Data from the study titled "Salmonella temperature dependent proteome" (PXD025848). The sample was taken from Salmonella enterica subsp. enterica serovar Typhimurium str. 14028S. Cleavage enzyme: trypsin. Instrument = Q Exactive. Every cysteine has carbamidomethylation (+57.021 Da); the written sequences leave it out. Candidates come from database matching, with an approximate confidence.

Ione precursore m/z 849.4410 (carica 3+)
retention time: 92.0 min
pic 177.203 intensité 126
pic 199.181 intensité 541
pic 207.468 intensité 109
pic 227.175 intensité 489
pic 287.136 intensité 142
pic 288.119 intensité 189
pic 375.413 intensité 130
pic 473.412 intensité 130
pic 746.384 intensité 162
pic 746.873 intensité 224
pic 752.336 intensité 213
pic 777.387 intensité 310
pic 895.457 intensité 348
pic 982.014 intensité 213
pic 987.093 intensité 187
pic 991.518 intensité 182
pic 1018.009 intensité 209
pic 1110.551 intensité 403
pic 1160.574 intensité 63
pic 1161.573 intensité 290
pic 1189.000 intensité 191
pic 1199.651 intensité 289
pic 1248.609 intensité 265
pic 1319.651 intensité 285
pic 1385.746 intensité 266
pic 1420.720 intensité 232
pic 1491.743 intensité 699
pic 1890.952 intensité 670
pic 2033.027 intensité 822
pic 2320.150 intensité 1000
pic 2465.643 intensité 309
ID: LLTGEAATNAIATADAATLSSNEGRK
Chance of being right: 0.90
Modifications: none | Elemental formula: C105H180N32O41 | Calculated monoisotopic mass: 2545.2984 Da | Mass error: +1.1 ppm | Bond coverage: 9 of 25 | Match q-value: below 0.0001 | Neutral mass: 2545.301 Da
Peak annotations: 199.181 a2, 227.175 b2, 287.136 int ATN, 288.119 int TGE, 777.387 y7, 895.457 y18^2+, 991.518 y9, 1160.574 y24^2+, 1248.609 y12, 1319.651 y13, 1491.743 y15, 1890.952 y19, 2033.027 y21, 2320.150 y24